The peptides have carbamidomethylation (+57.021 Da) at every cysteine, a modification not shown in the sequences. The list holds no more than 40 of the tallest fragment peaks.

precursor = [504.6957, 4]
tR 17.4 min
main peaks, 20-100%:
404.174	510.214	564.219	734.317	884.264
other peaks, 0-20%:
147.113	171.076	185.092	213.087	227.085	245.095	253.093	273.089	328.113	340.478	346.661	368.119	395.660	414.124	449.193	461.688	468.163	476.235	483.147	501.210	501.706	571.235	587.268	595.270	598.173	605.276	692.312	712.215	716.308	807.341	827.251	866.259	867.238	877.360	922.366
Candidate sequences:
#1 DHDDDNDGIPDDKDNCR 99%
Modified residues: only the fixed ones | Elemental formula: C76H114N26O37S | Intensity explained: 78% | Backbone bonds with an ion: 13 of 16 | Protein match: Thrombospondin-1 (THBS1, P07996) | Organism: Homo sapiens | Neutral mass: 2014.754 Da | Order taken from the database: D1-H2, N15-R17
Ions assigned: {"185.092": "PD-CO internal", "213.087": "PD internal", "253.093": "b2+", "328.113": "PDD internal", "340.478": "y8+++", "346.661": "y5++", "368.119": "b3+", "395.660": "y6-NH3++", "404.174": "y6++", "414.124": "b7++", "449.193": "y3+", "461.688": "y7++", "483.147": "b4+", "501.210": "y8-H2O++", "510.214": "y8++", "564.219": "y4+", "571.235": "PDDKD internal", "595.270": "y10++", "598.173": "b5+", "692.312": "y5+", "712.215": "b6+", "807.341": "y6+", "866.259": "b8-H2O+", "867.238": "b8-NH3+", "884.264": "b8+", "922.366": "y7+"}

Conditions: The sample was taken from Homo sapiens. Sample conditions: material: peripheral blood mononuclear cell nuclear extract; treatment: none (nuclear proteome); extract: nuclear extract, FASP digest; method: label-free, SAX fractionation; fraction: SAX pH 3. Fragmentation technique: HCD.